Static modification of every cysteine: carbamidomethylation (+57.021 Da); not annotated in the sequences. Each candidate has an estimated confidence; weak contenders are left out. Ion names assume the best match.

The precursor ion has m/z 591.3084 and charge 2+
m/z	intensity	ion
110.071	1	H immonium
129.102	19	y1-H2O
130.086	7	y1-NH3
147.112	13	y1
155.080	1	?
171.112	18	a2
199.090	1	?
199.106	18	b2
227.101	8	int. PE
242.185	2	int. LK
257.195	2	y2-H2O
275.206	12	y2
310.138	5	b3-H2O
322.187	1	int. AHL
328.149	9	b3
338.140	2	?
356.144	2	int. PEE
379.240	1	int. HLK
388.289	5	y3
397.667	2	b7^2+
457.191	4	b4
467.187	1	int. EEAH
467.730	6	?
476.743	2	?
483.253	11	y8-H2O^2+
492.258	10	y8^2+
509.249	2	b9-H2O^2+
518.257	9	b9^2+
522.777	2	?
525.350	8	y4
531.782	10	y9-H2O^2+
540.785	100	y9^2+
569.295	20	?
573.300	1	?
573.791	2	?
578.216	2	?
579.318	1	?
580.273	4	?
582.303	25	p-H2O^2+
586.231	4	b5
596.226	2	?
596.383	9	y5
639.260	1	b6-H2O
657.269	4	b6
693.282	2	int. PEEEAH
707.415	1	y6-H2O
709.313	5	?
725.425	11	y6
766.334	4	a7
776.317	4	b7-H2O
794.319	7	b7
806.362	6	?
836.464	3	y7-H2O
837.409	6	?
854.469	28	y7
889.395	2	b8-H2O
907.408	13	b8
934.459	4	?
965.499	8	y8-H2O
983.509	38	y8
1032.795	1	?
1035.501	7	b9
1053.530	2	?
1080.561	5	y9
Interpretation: TPEEEAHLKK (confidence 0.99)
Calculated monoisotopic mass: 1180.6088 Da
Matched intensity: 87%
Backbone bonds with an ion: 9 of 9
Protein: L-lactate dehydrogenase A-like 6B (LDHAL6B, Q9BYZ2)
Location: 358-367
Observed mass: 1180.602 Da

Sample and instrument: The biological material was derived from Homo sapiens. Precursors were fragmented using HCD.